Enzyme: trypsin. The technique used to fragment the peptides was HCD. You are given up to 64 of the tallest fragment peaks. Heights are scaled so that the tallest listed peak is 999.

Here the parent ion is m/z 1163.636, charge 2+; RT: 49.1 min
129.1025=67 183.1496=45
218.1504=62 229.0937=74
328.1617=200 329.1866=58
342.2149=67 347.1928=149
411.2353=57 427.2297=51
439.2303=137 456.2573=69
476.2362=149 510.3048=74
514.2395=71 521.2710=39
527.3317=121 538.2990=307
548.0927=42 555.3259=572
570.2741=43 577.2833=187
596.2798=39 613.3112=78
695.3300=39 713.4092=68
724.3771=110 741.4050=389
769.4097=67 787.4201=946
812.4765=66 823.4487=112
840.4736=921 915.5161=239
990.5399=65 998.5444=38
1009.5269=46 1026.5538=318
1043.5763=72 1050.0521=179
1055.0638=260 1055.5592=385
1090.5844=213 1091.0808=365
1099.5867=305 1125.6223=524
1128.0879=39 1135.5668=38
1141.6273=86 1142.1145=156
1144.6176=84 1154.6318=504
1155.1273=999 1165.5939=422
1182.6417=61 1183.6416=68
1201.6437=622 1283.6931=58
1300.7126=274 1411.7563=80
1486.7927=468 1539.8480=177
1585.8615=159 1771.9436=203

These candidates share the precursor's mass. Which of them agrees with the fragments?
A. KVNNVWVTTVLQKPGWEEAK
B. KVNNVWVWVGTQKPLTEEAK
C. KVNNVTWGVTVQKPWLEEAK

KVNNVWVWVGTQKPLTEEAK, listed as B. For the b and y ions, the match counts are 17 for A, 29 for B and 13 for C.

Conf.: almost certain
Fragment matches: 129.1025 y1-H2O; 218.1504 y2; 229.0937 int NN; 328.1617 int VNN; 329.1866 y3-H2O; 342.2149 b3; 347.1928 y3; 427.2297 int VNNV; 439.2303 b4-NH3; 456.2573 b4; 476.2362 y4; 514.2395 int NNVW; 527.3317 a5; 538.2990 b5-NH3; 555.3259 b5; 570.2741 int PLTEE; 577.2833 y5; 713.4092 a6; 724.3771 b6-NH3; 741.4050 b6; 769.4097 y7-H2O; 787.4201 y7; 812.4765 a7; 823.4487 b7-NH3; 840.4736 b7; 915.5161 y8; 990.5399 b17 2+; 1009.5269 b8-NH3; 1026.5538 b8; 1043.5763 y9; 1050.0521 y18 2+; 1055.0638 b18 2+; 1055.5592 b18 2+ isotope; 1090.5844 b19 2+; 1091.0808 y19-NH3 2+; 1099.5867 y19 2+; 1125.6223 b9; 1144.6176 y10; 1154.6318 p-H2O 2+; 1155.1273 p-NH3 2+; 1182.6417 b10; 1183.6416 y11-H2O; 1201.6437 y11; 1283.6931 b11; 1300.7126 y12; 1411.7563 b12; 1486.7927 y13; 1539.8480 b13; 1585.8615 y14; 1771.9436 y15